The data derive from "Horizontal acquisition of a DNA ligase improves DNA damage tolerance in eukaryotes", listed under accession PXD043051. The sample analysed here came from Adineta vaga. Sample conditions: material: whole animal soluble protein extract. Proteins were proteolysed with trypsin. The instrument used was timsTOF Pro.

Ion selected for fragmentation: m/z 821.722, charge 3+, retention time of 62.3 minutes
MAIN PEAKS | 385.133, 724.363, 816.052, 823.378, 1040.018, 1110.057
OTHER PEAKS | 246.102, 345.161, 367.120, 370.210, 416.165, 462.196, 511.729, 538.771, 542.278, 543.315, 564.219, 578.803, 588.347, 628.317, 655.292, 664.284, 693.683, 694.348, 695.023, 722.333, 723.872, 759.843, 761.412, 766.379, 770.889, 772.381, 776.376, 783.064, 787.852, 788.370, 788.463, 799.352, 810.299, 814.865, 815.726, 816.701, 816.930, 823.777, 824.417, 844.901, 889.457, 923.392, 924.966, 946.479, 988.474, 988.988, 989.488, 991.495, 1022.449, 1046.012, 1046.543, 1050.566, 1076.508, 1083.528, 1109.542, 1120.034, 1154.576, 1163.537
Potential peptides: {"HSC(+57.02)PPC(+71.04)ALVWSAHGILVGGC(+57.02)DR": "very low, 35%"}
Observed mass: 2462.144 Da
Assignments: 564.22 y5; 776.38 y7; 889.46 y8; 946.48 y9; 1083.53 y10; 542.28 y10²⁺; 1154.58 y11; 991.50 y18²⁺; 1040.02 y19²⁺; 693.68 y19³⁺; 1120.03 y20²⁺; 1163.54 y21²⁺; 385.13 b3; 655.29 b11²⁺; 787.85 b14²⁺; 367.12 b3-H2O; 815.73 parent-H2O³⁺; 816.05 parent-NH3³⁺